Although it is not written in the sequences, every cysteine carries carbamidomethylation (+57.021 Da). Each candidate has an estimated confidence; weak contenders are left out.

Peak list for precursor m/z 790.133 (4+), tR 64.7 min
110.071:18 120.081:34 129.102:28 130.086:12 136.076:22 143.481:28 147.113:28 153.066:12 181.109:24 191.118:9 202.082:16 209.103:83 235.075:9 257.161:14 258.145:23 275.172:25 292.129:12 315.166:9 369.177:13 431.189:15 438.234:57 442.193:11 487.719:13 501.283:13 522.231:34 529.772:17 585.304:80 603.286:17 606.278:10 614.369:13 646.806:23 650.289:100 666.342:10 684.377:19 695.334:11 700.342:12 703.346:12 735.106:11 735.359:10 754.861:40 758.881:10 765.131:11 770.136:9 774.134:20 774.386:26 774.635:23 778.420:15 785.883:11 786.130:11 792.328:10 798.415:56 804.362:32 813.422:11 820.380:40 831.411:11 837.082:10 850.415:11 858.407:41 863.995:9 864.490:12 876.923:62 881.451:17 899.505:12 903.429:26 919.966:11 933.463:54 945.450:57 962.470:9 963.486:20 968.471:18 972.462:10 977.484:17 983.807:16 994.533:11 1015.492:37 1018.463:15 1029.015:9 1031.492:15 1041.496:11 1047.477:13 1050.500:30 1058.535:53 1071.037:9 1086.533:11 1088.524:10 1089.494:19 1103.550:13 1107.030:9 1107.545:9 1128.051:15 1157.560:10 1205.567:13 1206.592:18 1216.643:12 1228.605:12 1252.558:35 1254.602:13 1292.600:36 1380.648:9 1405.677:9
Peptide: HAPTDQPGVDAYKQMLISM(+15.99)LM(+15.99)NVFYQK
Estimated confidence: 99%
PTMs: oxidation on M19 and oxidation on M21
Formula: C140H217N35O42S3
Calculated monoisotopic mass: 3156.5082 Da
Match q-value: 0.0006
Taxon: Caenorhabditis elegans
Measured neutral mass: 3156.503 Da
Identified fragments:
650.289 b6
209.103 b2
585.304 y4
876.923 b16++
945.450 y7
438.234 y3
798.415 y6
933.463 b17++
1058.535 y8
858.407 b23+++
820.380 b15++
754.861 b14++
1292.600 y10
1252.558 b12
120.081 immonium F
522.231 b5
804.362 b8
1050.500 b19++
129.102 y1-H2O
147.113 y1
774.386 precursor-CH4SO++++ 13C
903.429 b9
275.172 y2
181.109 a2
774.635 precursor-CH4SO++++ 13C2
258.145 y2-NH3
646.806 y10++
136.076 immonium Y
774.134 precursor-CH4SO++++
684.377 y5
1089.494 b11
110.071 immonium H
968.471 b18-NH3++
881.451 y7-CH4SO
529.772 y8++
603.286 y9++
983.807 y25+++
1128.051 y18++
1018.463 b10
257.161 y2-H2O
369.177 internal-PGVD
501.283 internal-KQML
1205.567 y9
292.129 internal-YQ
703.346 y11++
1228.605 y10-CH4SO
130.086 y1-NH3
994.533 y8-CH4SO
442.193 internal-PTDQ
786.130 precursor-NH3++++ 13C
785.883 precursor-NH3++++
1380.648 b13
1405.677 y11
1107.030 b20++
235.075 internal-SM(+15.99)
Likely co-fragmented peptide: M(+15.99)M(+15.99)PLSAEISAFAAPSFFSAMTK [z=3] - b7 792.328, y7 831.411, y9 1015.492, y10 1086.533, y11 1157.560

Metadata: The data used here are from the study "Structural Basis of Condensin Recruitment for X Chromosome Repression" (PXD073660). Organism of origin: Caenorhabditis elegans. Sample details: treatment: BS3 cross-linking; dose: 0.5 mM BS3; extract: in-gel trypsin digest of cross-linked bands. Digest: trypsin. The mass spectrometer was Orbitrap Ascend.